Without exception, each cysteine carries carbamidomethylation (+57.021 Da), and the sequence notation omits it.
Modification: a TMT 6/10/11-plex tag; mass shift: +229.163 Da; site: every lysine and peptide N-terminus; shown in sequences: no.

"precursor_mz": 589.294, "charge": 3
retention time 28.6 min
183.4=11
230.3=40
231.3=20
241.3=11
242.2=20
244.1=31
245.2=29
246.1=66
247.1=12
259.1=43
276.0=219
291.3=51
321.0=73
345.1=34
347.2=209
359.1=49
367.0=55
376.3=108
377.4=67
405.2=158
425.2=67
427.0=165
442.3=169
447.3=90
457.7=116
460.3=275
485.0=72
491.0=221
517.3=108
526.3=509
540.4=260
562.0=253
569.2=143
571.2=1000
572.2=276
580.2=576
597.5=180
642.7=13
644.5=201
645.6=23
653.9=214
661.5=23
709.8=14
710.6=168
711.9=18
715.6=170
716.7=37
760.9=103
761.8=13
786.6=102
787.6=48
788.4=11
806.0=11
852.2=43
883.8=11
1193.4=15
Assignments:
* 526.3 = b8^2
* 460.3 = y4
* 562.0 = b9^2
* 491.0 = b7^2
* 653.9 = b11^2
* 347.2 = y3
* 644.5 = y6
* 597.5 = b10^2
* 715.6 = y7
* 710.6 = b12^2
* 457.7 = y9^2
* 517.3 = b8-H2O^2
* 760.9 = b13^2
* 786.6 = y8
* 246.1 = y2
* 716.7 = y7 isotope
* 645.6 = y6 isotope
* 661.5 = b12-H3PO4^2
First choice: EGS(ph)PGDQAAALLTAR
Estimated probability: 0.99
Also possible: none close
Modified residues: phosphorylation on S3
Molecular formula: C68[13C]4H122N20[15N]O28P
Calculated monoisotopic mass: 1764.8610 Da
Bond coverage: 8 of 14
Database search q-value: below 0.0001
From protein: Isoform 2 of Zinc finger protein 655 (ZNF655, Q8N720-2)
Residues: 58-72
Protein's organism: Homo sapiens
Observed mass: 1764.860 Da
Residues whose order the peaks leave open: E1-D6, A14-R15

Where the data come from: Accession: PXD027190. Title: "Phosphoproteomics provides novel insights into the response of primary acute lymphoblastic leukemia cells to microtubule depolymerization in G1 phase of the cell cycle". Sample species: Homo sapiens. Conditions of this sample: strain: ALL-5 primary acute lymphoblastic leukemia cells; material: cells (G1 phase, elutriated); health: acute lymphoblastic leukemia; medium: Iscove's Modified Dulbecco's Medium with supplements; extract: phosphopeptide enriched (TiO2 and Fe-NTA). The protein sample was treated with trypsin for digestion. The spectra were recorded on Orbitrap Fusion Lumos. Fragment m/z values are accurate only to about 0.5.